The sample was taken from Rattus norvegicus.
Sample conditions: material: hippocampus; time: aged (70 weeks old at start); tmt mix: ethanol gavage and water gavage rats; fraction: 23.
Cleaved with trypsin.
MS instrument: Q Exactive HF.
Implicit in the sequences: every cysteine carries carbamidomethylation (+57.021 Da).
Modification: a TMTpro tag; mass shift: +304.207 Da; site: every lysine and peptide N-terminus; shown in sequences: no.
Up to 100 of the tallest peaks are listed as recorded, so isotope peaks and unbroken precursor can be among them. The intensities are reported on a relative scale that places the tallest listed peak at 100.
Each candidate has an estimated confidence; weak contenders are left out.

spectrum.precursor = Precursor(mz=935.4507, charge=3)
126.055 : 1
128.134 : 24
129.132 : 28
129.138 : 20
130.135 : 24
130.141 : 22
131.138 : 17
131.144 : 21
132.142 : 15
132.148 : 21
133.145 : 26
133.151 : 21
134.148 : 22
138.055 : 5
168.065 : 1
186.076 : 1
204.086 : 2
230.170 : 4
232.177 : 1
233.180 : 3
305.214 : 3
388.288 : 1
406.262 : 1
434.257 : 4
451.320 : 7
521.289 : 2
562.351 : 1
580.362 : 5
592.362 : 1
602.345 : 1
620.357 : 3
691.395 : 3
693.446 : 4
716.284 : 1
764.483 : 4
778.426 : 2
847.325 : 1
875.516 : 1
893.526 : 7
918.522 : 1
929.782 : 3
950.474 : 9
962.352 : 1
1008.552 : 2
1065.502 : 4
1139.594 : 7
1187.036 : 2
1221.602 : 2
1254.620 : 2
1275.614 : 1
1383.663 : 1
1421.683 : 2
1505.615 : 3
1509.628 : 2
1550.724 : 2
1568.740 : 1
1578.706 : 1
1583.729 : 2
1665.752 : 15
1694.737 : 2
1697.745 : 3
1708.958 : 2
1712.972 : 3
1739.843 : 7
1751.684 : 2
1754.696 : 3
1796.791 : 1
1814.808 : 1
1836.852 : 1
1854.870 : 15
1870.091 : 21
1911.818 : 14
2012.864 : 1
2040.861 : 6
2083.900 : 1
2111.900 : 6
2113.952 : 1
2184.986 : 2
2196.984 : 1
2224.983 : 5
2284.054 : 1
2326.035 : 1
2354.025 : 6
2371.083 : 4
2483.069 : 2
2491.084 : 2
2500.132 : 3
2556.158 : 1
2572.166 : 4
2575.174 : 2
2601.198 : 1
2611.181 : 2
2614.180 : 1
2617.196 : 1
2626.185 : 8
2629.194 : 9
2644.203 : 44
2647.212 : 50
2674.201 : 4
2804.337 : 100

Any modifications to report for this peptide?
No, none to report.

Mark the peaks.
451.320: y1+ +K
580.362: y2+ +E
693.446: y3+ +L
764.483: y4+ +A
893.526: y5+ +E
1008.552: y6+ +D
1139.594: y7+ +M
1254.620: y8+ +D
1383.663: y9+ +E
1583.729: y11+ +AE
1739.843: y12+ +R
1854.870: y13+ +D
2113.952: y16+ +SGD
2184.986: y17+ +A
2284.054: y18+ +V
2371.083: y19+ +S
434.257: b1+ +E
521.289: b2+ +S
620.357: b3+ +V
691.395: b4+ +A
778.426: b5+ +S
950.474: b7+ +GD
1065.502: b8+ +D
1221.602: b9+ +R
1421.683: b11+ +AE
1550.724: b12+ +E
1665.752: b13+ +D
1796.791: b14+ +M
1911.818: b15+ +D
2040.861: b16+ +E
2111.900: b17+ +A
2224.983: b18+ +L
2354.025: b19+ +E
562.351: y2-H2O+
875.516: y5-H2O+
1836.852: y13-H2O+
602.345: b3-H2O+
1275.614: b10-NH3+
406.262: a1+
592.362: a3+
2012.864: a16+
2083.900: a17+
2196.984: a18+
2326.035: a19+
929.782: p-NH3+++
2804.337: p+
305.214: intact tag
128.134: reporter ion
129.132: reporter ion
129.138: reporter ion
130.135: reporter ion
130.141: reporter ion
131.138: reporter ion
131.144: reporter ion
132.142: reporter ion
132.148: reporter ion
133.145: reporter ion
133.151: reporter ion
134.148: reporter ion

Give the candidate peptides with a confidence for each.
ESVASGDDRAEEDMDEALEK - very high

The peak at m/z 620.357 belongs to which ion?
Ion: b3+. m/z: 620.357. Corresponds to the first 3 residues (ESV), charge 1+.